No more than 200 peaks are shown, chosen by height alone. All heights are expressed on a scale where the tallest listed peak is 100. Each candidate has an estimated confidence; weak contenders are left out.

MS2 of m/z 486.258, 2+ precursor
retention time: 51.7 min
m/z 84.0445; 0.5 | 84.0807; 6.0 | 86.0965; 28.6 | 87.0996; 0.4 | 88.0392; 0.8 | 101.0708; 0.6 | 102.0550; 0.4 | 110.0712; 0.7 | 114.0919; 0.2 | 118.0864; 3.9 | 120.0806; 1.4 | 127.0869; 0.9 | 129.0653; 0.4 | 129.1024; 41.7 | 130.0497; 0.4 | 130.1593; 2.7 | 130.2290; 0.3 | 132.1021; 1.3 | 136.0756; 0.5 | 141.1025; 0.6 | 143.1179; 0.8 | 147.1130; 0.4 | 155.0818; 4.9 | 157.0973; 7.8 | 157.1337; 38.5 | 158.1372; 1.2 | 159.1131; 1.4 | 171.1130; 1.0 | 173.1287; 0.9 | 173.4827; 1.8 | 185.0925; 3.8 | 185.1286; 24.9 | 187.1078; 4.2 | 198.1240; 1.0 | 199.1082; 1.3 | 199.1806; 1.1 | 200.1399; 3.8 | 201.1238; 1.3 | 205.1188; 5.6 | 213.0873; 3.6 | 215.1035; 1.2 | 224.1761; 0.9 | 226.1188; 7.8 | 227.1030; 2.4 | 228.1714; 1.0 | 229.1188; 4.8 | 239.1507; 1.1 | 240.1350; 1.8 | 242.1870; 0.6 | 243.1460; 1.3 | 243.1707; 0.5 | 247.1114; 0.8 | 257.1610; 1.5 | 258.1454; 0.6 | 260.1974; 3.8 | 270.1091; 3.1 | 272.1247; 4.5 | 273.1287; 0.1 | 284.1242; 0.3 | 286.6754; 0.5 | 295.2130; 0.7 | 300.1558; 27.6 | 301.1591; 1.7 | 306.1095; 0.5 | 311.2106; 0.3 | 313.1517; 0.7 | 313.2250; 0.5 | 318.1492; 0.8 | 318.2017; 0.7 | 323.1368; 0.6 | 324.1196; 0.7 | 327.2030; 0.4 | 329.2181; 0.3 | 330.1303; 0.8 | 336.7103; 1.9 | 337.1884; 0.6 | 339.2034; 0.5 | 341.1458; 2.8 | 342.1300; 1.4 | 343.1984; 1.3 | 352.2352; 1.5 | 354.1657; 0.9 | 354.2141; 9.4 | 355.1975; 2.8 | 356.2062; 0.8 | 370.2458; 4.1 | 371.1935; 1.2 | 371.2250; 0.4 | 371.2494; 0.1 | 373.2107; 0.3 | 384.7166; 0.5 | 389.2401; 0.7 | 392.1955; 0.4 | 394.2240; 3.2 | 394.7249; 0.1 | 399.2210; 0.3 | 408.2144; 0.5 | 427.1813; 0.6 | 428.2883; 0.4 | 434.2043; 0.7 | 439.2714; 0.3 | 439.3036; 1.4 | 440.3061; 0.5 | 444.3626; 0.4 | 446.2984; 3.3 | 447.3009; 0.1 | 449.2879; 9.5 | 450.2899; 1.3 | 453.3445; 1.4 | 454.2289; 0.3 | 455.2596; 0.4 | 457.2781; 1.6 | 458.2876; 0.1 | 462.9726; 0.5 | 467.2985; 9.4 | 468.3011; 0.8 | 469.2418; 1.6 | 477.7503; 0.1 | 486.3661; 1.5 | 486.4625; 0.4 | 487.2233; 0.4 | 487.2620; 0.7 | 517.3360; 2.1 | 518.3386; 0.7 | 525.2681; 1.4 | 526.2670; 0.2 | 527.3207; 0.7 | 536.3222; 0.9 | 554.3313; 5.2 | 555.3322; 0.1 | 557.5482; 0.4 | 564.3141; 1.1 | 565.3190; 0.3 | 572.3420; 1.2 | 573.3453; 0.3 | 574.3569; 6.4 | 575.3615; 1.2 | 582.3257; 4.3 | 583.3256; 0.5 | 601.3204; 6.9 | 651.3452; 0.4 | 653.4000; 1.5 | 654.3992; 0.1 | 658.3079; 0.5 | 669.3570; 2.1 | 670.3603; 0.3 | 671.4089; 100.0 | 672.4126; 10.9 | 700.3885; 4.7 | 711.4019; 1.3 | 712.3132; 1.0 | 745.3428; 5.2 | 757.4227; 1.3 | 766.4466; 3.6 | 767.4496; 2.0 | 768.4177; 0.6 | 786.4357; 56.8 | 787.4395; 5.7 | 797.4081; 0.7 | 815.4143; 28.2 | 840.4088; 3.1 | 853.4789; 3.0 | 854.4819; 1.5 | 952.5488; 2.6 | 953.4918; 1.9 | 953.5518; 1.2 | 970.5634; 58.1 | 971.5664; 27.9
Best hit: GVDVDPEKL, probability 0.99
Chemical formula: C42H70N10O16
Calculated monoisotopic mass: 970.4971 Da
From protein: Cytoskeleton-associated protein 2 (CKAP2, Q8WWK9)
Assignments:
132.1021 y1
260.1974 y2
389.2401 y3
601.3204 y5
700.3885 y6
815.4143 y7
408.2144 y7^2
157.0973 b2
272.1247 b3
371.1935 b4
712.3132 b7
840.4088 b8
114.0919 y1-H2O
242.1870 y2-H2O
243.1707 y2-NH3
797.4081 y7-H2O
129.1024 a2
343.1984 a4
324.1196 DPE-H2O internal
330.1303 DVD internal
337.1884 PEK-H2O internal
342.1300 DPE internal
355.1975 PEK internal
427.1813 DVDP internal
84.0445 imm. E-H2O
84.0807 imm. K-NH3
86.0965 imm. L/I
88.0392 imm. D
102.0550 imm. E
87.0996 imm. L/I iso1
273.1287 b3 iso1
Further peaks fit a co-eluting peptide: ALDPGAKISV [z=2] - y1 118.0864, b2 185.1286, y2 205.1188, b3 300.1558, y3 318.2017, y4 446.2984, b5 454.2289, y5 517.3360, b6 525.2681, y6 574.3569, y7 671.4089, b8 766.4466, y8 786.4357, b9 853.4789

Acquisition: Species of origin: Homo sapiens. Proteolytic digestion was not part of the sample preparation. The experiment used Orbitrap Fusion as its mass spectrometer.